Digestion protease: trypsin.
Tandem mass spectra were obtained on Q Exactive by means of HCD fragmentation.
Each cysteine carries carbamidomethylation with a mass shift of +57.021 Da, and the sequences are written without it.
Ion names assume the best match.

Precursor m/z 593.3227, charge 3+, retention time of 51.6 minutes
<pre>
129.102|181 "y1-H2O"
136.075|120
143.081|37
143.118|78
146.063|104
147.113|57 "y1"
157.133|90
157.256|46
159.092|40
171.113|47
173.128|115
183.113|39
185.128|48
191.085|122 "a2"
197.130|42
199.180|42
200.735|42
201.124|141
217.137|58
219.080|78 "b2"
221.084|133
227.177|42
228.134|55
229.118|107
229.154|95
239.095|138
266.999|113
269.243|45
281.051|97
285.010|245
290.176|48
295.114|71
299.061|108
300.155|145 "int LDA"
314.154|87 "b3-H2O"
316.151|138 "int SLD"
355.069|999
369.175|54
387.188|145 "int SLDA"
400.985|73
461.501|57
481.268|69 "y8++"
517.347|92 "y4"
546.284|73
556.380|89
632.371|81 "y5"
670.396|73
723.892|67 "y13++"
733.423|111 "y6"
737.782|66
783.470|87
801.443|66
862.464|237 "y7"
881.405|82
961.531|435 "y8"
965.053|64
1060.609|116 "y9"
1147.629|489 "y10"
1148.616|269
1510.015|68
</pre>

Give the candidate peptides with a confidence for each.
MSLDAISVVETDITRK, probability 0.90

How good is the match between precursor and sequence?
Referenced to the computed m/z of 593.3170, the error is +9.6 ppm.

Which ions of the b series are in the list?
b2.

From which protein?
RNA polymerase principal sigma factor HrdB domain protein (ANACAC_01876, B0ME81, Anaerostipes caccae), residues 234 to 249.

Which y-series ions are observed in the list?
y1, y4, y5, y6, y7, y8, y9, y10 and y13.